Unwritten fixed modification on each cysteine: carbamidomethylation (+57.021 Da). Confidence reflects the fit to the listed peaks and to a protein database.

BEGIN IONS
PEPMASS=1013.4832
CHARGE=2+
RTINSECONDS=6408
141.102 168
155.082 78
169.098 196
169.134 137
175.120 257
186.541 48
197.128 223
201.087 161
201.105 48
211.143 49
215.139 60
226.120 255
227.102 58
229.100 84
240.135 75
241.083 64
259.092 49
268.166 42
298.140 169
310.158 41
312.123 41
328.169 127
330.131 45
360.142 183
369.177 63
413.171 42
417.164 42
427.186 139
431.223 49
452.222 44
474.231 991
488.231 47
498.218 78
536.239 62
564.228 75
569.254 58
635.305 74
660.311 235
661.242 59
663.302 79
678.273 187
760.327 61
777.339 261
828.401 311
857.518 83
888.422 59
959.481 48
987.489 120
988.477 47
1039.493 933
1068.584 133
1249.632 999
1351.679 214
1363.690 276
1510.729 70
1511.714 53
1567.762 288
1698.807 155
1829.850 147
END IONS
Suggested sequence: VPMMGFNPLPNPAWPSDR
Confidence: 0.99
Also possible: nothing close
Molecular formula: C92H136N24O24S2 | Monoisotopic mass: 2024.9601 Da | Precursor error: -4.1 ppm | Matched intensity: 75% | Bond coverage: 11 of 17 | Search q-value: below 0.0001 | Residues the ladder does not order: V1-P2, P8-L9, P10-N11, P12-A13, P15-D17
Ion assignments: int. PA-CO (141.102); int. PA (169.098); a2 (169.134); y1 (175.120); b2 (197.128); int. PM-CO (201.105); int. PL (211.143); int. PM (229.100); b3-H2O (310.158); b3 (328.169); int. PMM (360.142); int. PMMG (417.164); y4 (474.231); b5-H2O (498.218); int. PMMGF (564.228); a6 (635.305); y5 (660.311); b6 (663.302); int. PMMGFN (678.273); b7-NH3 (760.327); b7 (777.339); y7 (828.401); a9 (959.481); b9 (987.489); y9 (1039.493); y11 (1249.632); y12 (1363.690); y13 (1510.729); y14 (1567.762); y15 (1698.807); y16 (1829.850)

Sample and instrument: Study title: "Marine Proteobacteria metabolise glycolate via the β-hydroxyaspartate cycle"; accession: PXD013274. organism=Paracoccus denitrificans PD1222. Conditions of this sample: strain: PD1222; material: cells; time: mid-exponential phase; extract: SDS lysate, tryptic peptides (SP3). Digestion protease: trypsin. These spectra were measured on Q Exactive.